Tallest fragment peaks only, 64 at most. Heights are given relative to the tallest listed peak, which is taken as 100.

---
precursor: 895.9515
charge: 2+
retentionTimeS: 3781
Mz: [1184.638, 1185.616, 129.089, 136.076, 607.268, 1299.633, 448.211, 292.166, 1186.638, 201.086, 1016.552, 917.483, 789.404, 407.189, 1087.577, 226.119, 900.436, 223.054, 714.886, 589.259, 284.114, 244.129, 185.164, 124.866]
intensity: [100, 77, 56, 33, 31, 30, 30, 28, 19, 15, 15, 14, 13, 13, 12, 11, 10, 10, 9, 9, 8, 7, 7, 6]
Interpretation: AEYKDPAVQIIDESGR
Confidence: confident, 99%
Modifications: none; Molecular formula: C77H123N21O28; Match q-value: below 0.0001; Protein's organism: Streptococcus pneumoniae; Precursor neutral mass: 1789.888 Da
Fragment matches: y4 448.21 | y7 +IID 789.40 | y8 +Q 917.48 | y9 +V 1016.55 | y10 +A 1087.58 | y11 +P 1184.64 | y12 +D 1299.63 | b2 +AE 201.09 | b5 +YKD 607.27 | y8-NH3 900.44 | b5-H2O 589.26 | internal-KD 244.13 | internal-YK 292.17 | internal-YKD 407.19 | Y immonium 136.08

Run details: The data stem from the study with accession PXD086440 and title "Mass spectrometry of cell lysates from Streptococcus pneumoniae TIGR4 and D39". Species in the dataset: Streptococcus pneumoniae TIGR4 and Streptococcus pneumoniae D39. Conditions of this sample: strain: TIGR4; genotype: wild type; material: cell lysate; extract: size-exclusion fractions 4-5, >10 kDa, SDS-PAGE band. The protease here was trypsin. The spectra were recorded on Q Exactive HF.